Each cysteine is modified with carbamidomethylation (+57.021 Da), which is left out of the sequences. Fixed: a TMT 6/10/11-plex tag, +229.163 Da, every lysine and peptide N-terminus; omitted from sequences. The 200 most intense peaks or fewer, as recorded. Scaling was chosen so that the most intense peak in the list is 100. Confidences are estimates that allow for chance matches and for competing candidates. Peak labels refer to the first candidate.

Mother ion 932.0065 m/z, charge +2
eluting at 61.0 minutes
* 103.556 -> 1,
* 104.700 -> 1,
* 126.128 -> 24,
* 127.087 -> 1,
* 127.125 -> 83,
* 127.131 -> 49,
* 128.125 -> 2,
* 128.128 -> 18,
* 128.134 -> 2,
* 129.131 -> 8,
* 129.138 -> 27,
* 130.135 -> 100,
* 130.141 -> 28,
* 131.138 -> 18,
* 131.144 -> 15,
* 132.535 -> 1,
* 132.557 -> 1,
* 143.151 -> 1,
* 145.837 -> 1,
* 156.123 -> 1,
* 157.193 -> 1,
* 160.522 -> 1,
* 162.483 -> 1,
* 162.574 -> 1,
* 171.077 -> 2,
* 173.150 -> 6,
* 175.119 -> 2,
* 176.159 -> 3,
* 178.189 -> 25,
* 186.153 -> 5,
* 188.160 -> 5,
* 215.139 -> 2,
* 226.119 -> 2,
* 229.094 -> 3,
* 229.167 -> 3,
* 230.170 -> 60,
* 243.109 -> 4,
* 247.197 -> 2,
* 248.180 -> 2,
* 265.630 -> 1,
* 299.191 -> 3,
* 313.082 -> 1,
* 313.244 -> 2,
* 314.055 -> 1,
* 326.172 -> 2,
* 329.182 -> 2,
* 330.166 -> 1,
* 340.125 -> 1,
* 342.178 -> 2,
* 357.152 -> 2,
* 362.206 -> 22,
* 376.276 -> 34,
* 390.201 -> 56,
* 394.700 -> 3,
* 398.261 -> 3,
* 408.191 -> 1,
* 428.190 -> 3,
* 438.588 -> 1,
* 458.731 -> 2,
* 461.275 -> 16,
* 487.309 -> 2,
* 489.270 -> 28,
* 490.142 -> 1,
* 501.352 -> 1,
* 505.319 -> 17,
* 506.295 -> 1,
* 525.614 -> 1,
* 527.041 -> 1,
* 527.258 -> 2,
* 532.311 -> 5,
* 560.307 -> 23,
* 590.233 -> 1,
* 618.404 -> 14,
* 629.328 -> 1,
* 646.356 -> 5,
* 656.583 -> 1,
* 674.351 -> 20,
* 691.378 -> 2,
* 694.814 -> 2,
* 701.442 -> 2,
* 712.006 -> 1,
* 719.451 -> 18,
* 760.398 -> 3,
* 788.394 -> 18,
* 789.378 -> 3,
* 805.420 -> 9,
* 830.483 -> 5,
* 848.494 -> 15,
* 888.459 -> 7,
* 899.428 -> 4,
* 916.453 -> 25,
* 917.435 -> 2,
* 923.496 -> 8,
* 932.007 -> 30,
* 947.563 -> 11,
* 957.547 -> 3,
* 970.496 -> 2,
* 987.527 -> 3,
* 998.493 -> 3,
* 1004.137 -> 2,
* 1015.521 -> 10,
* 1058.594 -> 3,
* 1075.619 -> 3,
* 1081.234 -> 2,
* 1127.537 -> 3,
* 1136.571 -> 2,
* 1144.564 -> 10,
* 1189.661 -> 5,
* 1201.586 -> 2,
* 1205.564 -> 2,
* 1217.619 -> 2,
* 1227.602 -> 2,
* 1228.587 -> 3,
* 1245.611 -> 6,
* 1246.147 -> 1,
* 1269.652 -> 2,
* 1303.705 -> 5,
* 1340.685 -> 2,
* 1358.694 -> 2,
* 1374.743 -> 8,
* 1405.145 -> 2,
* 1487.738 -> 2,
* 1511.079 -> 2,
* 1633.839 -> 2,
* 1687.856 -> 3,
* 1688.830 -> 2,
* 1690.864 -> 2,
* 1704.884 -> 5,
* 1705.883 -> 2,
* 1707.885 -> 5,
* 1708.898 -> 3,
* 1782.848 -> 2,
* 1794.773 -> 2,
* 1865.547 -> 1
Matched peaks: 376.276 y1, 505.319 y2, 618.404 y3, 719.451 y4, 848.494 y5, 947.563 y6, 1075.619 y7, 1189.661 y8, 1303.705 y9, 1374.743 y10, 390.201 b1, 489.270 b2, 560.307 b3, 674.351 b4, 788.394 b5, 916.453 b6, 1015.521 b7, 1144.564 b8, 1245.611 b9, 1358.694 b10, 1487.738 b11, 487.309 y2-18, 701.442 y4-18, 830.483 y5-18, 1058.594 y7-17, 899.428 b6-17, 998.493 b7-17, 1127.537 b8-17, 1227.602 b9-18, 1228.587 b9-17, 1340.685 b10-18, 362.206 a1, 461.275 a2, 532.311 a3, 646.356 a4, 760.398 a5, 888.459 a6, 987.527 a7, 1217.619 a9, 923.496 precursor-17^2+, 932.007 precursor^2+, 215.139 internal TL, 229.094 internal NN, 243.109 internal NQ, 330.166 internal VET, 342.178 internal NQV, 357.152 internal NNQ, 428.190 internal ANNQ, 230.170 intact tag, 126.128 reporter ion, 127.125 reporter ion, 127.131 reporter ion, 128.125 reporter ion, 128.128 reporter ion, 128.134 reporter ion, 129.131 reporter ion, 129.138 reporter ion, 130.135 reporter ion, 130.141 reporter ion, 131.138 reporter ion, 131.144 reporter ion
Interpretation: CVANNQVETLEK - very strong
Mods: only the fixed ones | Elemental formula: C73[13C]8H137N19[15N]2O26S | Theoretical neutral mass: 1861.9973 Da | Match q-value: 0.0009 | Organism: Homo sapiens

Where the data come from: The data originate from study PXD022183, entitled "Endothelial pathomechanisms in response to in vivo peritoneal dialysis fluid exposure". Sample from Homo sapiens. Proteins were proteolysed with trypsin. Mass spectrometer Q Exactive, fragmentation HCD.